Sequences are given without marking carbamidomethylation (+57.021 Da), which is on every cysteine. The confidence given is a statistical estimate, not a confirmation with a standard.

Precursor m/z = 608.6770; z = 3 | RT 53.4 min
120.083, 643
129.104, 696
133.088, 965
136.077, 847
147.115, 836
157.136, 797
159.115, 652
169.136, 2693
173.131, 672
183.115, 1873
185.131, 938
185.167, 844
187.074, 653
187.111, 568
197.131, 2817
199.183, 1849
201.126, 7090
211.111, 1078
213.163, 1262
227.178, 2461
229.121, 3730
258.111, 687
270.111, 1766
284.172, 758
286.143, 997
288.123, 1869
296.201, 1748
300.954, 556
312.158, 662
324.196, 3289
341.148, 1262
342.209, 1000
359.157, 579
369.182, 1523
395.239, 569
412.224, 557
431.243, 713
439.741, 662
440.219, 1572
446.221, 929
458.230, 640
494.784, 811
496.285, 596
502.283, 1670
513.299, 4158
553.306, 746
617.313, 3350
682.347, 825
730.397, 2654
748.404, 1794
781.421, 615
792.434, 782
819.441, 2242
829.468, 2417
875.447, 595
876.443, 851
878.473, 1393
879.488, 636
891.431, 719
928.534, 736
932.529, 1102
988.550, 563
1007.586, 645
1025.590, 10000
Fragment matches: 1025.590 y9, 201.126 a2, 513.299 y9^2, 229.121 b2, 617.313 y5, 324.196 b3-H2O, 197.131 VP internal, 169.136 VP-CO internal, 730.397 y6, 829.468 y7, 288.123 GET internal, 270.111 GET-H2O internal, 296.201 VPV internal, 502.283 y4, 878.473 b9-H2O, 213.163 VL internal, 211.111 b2-H2O, 342.209 b3, 185.131 LA internal, 185.167 VL-CO internal, 147.115 y1, 682.347 b7-H2O, 157.136 LA-CO internal, 284.172 y2, 928.534 y8, 431.243 y3, 129.104 y1-H2O, 258.111 AGE internal, 187.074 GE internal, 120.083 F immonium, 781.421 b8-H2O
Possible identities:
1) EVLAGETVPVVLN[+0.9840]AFHK	confident
Modifications: deamidation on N13
Elemental formula: C84H134N20O25
Monoisotopic mass: 1822.9829 Da
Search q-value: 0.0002
Protein match: Glutamate--tRNA ligase (gltX, A0AAW9K4M5)
Location: 402-418
Organism: Carnobacterium maltaromaticum
Observed mass: 1823.009 Da

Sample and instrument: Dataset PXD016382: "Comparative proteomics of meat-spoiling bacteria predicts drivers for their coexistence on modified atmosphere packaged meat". Experimental condition: material: bacterial cells; medium: meat simulation medium; time: exponential growth phase. Digestion: trypsin. Instrument: Q Exactive HF-X; fragmentation: HCD.